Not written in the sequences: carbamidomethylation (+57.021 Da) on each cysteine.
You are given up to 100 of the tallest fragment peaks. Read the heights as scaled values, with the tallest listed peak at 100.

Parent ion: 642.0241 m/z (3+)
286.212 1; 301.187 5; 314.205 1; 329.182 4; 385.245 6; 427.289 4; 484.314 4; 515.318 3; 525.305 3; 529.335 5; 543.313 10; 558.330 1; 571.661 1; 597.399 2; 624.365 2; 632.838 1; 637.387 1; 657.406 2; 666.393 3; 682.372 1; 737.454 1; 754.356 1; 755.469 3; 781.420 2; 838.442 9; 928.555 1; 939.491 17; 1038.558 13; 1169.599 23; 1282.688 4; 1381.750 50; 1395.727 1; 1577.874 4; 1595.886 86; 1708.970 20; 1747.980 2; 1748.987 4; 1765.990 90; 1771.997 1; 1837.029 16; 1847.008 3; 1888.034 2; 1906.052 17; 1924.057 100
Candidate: SAGIK[+86.0368]VIMVTGDHPITAK
Posterior probability: 0.90
Formula: C85H146N22O26S
Precursor error: +0.3 ppm
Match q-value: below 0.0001
Neutral mass: 1923.050 Da
Identified fragments: internal-K[+86.0368]V-CO = 286.21, y3-H2O = 301.19, internal-K[+86.0368]V = 314.21, b4 = 329.18, internal-GIK[+86.0368] = 385.25, internal-IK[+86.0368]V = 427.29, internal-GIK[+86.0368]V = 484.31, a5 = 515.32, b5-H2O = 525.31, y5 = 529.34, b5 = 543.31, internal-K[+86.0368]VIM = 558.33, y12-H2O++ = 632.84, y6 = 666.39, y13-H2O++ = 682.37, b7-H2O = 737.45, b7 = 755.47, y7 = 781.42, y8 = 838.44, y9 = 939.49, y10 = 1038.56, y11 = 1169.60, y12 = 1282.69, y13 = 1381.75, b13 = 1395.73, y14-H2O = 1577.87, y14 = 1595.89, y15 = 1708.97, y16-H2O = 1747.98, y16 = 1765.99, y17 = 1837.03, parent = 1924.06

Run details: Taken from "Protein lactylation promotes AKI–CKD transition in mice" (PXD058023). Sampled organism(s): Mus musculus. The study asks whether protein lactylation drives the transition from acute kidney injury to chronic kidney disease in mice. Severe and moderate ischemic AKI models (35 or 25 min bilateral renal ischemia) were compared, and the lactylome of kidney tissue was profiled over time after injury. The proteins underwent trypsin digestion. The peptides were measured on timsTOF Pro. These are deconvoluted peaks, so an ion of higher charge, the precursor included, can appear at its 1+ m/z.